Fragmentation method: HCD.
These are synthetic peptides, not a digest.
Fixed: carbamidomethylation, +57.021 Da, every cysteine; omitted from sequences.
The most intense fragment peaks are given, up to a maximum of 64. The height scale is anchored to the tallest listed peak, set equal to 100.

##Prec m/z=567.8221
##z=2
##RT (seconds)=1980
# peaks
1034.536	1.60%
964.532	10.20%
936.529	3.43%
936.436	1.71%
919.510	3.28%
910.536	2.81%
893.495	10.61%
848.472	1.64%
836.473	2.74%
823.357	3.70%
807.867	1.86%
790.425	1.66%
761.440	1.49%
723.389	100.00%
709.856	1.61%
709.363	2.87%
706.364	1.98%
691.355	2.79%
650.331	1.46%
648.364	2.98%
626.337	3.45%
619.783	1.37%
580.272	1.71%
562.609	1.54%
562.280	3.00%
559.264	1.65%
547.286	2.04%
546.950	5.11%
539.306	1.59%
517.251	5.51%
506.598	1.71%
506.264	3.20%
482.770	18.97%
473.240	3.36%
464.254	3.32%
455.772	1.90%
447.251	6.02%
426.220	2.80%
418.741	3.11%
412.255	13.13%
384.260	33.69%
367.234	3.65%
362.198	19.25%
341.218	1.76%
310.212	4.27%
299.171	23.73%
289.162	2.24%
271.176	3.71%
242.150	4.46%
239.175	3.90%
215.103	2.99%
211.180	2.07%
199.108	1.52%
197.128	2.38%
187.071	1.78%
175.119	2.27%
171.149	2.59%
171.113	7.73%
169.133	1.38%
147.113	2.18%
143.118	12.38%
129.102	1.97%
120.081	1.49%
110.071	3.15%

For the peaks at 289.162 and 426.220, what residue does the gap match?
Gap of 137.058 observed, consistent with residue mass 137.059 for histidine (H).

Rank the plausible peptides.
GIAGLPSLHNR (0.99)

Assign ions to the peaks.
imm H: 110.071
a2: 143.118
b2: 171.113
y1: 175.119
b3: 242.150
a4: 271.176
y2: 289.162
b4: 299.171
y6++: 362.198
a5: 384.260
b5: 412.255
y7++: 418.741
y3: 426.220
y8++: 447.251
y9++: 482.770
y4: 539.306
y5: 626.337
y6-NH3: 706.364
y6: 723.389
y7: 836.473
y8: 893.495
y9: 964.532